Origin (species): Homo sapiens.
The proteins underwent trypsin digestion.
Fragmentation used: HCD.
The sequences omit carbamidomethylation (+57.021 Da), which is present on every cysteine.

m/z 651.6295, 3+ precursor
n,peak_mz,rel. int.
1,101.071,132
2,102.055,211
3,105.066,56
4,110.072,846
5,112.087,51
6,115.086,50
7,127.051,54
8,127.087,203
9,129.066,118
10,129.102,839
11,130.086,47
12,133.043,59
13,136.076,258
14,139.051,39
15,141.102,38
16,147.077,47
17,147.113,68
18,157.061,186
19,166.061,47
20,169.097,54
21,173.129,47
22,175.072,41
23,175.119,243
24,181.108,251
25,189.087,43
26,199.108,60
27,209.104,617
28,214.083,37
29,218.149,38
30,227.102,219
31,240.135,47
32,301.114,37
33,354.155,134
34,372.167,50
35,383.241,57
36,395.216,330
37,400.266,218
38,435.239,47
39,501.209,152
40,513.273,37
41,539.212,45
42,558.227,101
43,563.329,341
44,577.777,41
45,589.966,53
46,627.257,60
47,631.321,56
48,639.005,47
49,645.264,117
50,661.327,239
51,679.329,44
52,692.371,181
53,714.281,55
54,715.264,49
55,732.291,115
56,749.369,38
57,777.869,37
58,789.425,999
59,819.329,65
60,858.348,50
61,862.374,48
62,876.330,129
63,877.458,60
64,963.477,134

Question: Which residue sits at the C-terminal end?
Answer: The residue is lysine (K).

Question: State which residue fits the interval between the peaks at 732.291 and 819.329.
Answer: Gap: 87.038 | Match: serine (S) | Residue mass: 87.032

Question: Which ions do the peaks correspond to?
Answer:
147.113	y1
400.266	y3
563.329	y4
692.371	y5
789.425	y6
395.216	y6(2+)
963.477	y8
209.104	b2
372.167	b3
501.209	b4
558.227	b5
645.264	b6
732.291	b7
819.329	b8
539.212	b11(2+)
129.102	y1-18
130.086	y1-17
383.241	y3-17
354.155	b3-18
627.257	b6-18
714.281	b7-18
858.348	b9-18
181.108	a2
147.077	SS-28 internal
157.061	SS-18 internal
175.072	SS internal
199.108	PE-28 internal
227.102	PE internal
102.055	immonium E
110.072	immonium H
112.087	immonium R-17
136.076	immonium Y

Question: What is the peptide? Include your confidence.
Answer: {"HAYEGSSSGNSSPEYPRK": "confident"}

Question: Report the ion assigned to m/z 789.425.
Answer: The signal at m/z 789.425 corresponds to y6, namely the last 6 residues (PEYPRK), charge 1+.

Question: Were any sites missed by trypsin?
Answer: Yes, 1: after R17.

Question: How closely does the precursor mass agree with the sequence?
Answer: Referenced to the computed m/z of 651.6293, the error is +0.3 ppm.